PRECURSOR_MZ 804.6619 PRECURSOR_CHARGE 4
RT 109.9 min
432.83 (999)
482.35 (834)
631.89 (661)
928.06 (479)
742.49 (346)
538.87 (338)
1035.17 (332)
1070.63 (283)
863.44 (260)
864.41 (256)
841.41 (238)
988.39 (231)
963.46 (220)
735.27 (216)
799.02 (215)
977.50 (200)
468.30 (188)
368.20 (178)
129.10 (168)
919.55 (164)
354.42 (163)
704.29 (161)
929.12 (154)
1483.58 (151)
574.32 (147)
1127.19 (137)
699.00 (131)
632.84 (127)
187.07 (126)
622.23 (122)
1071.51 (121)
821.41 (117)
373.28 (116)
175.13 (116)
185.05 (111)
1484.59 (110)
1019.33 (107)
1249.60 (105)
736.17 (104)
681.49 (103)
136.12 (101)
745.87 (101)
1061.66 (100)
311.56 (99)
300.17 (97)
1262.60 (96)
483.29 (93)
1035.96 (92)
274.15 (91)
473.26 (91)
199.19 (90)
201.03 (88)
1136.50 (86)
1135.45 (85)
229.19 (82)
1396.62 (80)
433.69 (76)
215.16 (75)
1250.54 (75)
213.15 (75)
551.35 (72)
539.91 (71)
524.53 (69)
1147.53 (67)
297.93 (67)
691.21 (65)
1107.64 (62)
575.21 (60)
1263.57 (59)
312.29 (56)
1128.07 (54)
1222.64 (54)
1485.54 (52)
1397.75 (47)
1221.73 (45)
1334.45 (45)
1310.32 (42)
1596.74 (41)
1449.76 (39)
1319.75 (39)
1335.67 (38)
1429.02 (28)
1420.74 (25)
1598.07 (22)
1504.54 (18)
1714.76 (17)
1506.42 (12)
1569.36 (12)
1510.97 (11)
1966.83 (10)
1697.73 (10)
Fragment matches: 175.13: y1; 187.07: y3++; 274.15: y2; 311.56: b6++; 368.20: b7++; 373.28: y3; 432.83: b8++; 482.35: b9++; 538.87: b10++; 551.35: b5; 574.32: b11++; 622.23: b6; 631.89: b12++; 681.49: b13++; 699.00: y11++; 704.29: y6; 735.27: b7; 736.17: b7 iso1; 742.49: y12++; 745.87: b14++; 799.02: y13++; 841.41: y7; 863.44: y14++; 928.06: y15++; 963.46: b9; 977.50: y16++; 988.39: y8; 1035.17: y17++; 1061.66: y18-H2O++; 1070.63: y18++; 1127.19: y19++; 1135.45: y9; 1147.53: b11; 1249.60: y10; 1250.54: y10 iso1; 1262.60: b12; 1263.57: b12 iso1; 1396.62: y11; 1397.75: y11 iso1; 1483.58: y12; 1484.59: y12 iso1; 1596.74: y13; 1966.83: b18
Best match: SGLRHAIEVLADVEEISFNFFHSEDVVR (secure, 99%)
PTMs: none
Elemental formula: C144H219N39O45
Monoisotopic mass: 3214.6047 Da
Matched intensity: 70%
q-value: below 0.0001
Measured neutral mass: 3214.618 Da
Stretches of unproven order: S1-H5, S23-D25

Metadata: Proteolysis: trypsin. Peptides were fragmented with HCD and the spectra were recorded on Orbitrap Fusion. Fragment masses are of low resolution, good to about 0.5 m/z.